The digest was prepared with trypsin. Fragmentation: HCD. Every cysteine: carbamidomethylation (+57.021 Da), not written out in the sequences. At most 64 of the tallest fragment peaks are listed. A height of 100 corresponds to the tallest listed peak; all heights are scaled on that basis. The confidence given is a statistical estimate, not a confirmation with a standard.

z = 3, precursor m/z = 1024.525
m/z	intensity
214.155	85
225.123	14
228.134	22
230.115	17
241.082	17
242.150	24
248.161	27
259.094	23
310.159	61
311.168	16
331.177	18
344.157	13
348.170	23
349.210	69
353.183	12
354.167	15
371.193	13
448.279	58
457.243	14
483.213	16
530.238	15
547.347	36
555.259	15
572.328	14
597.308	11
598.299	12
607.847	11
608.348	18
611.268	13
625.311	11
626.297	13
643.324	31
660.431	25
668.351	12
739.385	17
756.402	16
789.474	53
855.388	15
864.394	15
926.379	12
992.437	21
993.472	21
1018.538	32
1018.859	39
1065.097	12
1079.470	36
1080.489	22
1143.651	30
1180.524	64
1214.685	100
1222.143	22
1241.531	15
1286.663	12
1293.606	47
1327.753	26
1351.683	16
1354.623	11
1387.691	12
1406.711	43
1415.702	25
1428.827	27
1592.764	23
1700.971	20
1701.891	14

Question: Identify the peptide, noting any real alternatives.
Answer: QIEEEGEEGKELGSQTIAK[+226.0776]ELVVTTK
Posterior probability: 0.90

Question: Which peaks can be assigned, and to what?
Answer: y2 +TK 248.161 | y3 +T 349.210 | y4 +V 448.279 | y5 +V 547.347 | y6 +L 660.431 | y7 +E 789.474 | y8 +K[+226.0776] 1143.651 | y8++ 572.328 | y9 +A 1214.685 | y9++ 607.847 | y10 +I 1327.753 | y11 +T 1428.827 | y21++ 1222.143 | y22++ +E 1286.663 | y24++ +EE 1415.702 | b2 +QI 242.150 | b3 +E 371.193 | y24-H2O++ 1406.711 | b2-NH3 225.123 | b3-H2O 353.183 | b3-NH3 354.167 | b4-NH3 483.213 | b5-H2O 611.268 | b8-H2O 926.379 | b11-NH3 1241.531 | b16-NH3++ 864.394 | a2 214.155 | precursor-NH3+++ 1018.859 | int(QT) 230.115 | int(EE-H2O) 241.082 | int(EE) 259.094 | int(AK[+226.0776]E) 555.259 | int(K[+226.0776]EL) 597.308

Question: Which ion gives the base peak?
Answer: The ion observed at m/z 1214.685 is y9. It represents the last 9 residues (AKELVVTTK), charge 1+.